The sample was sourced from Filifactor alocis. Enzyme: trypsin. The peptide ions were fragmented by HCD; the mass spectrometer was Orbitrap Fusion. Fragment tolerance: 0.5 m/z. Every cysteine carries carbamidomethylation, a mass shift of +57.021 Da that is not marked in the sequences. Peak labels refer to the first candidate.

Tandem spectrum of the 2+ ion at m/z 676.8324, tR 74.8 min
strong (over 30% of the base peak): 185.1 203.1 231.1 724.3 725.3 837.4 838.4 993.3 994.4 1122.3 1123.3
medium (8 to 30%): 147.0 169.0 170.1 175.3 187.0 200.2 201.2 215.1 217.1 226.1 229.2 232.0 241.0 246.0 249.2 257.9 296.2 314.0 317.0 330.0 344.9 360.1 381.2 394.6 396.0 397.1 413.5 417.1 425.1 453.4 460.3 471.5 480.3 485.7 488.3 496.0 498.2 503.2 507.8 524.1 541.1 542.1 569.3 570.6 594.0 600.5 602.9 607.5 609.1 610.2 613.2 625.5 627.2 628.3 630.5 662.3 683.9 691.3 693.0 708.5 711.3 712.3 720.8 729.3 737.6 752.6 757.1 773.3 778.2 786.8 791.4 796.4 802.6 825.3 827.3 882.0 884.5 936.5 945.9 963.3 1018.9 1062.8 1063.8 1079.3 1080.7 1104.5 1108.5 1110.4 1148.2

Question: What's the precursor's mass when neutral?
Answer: 1351.650 Da, where the mass equals 2 times (m/z − 1.00728).

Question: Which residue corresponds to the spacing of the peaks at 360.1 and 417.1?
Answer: Difference 57.0, in line with glycine (G) (residue mass 57.0).

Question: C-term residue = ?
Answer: The residue is lysine (K).

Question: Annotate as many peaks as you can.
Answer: y1 +K 147.0, y3 +SF 381.2, y5 +ID 609.1, y6 +D 724.3, y7 +L 837.4, y8 +V 936.5, y9 +G 993.3, y10 +E 1122.3, b2 +TE 231.1, b3 +E 360.1, b4 +G 417.1, y10-H2O 1104.5, b5-H2O 498.2, a2 203.1, y5 isotope 610.2, y7 isotope 838.4, y9 isotope 994.4, y10 isotope 1123.3

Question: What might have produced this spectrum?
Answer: {"TEEGVLDIDSFK": "high"}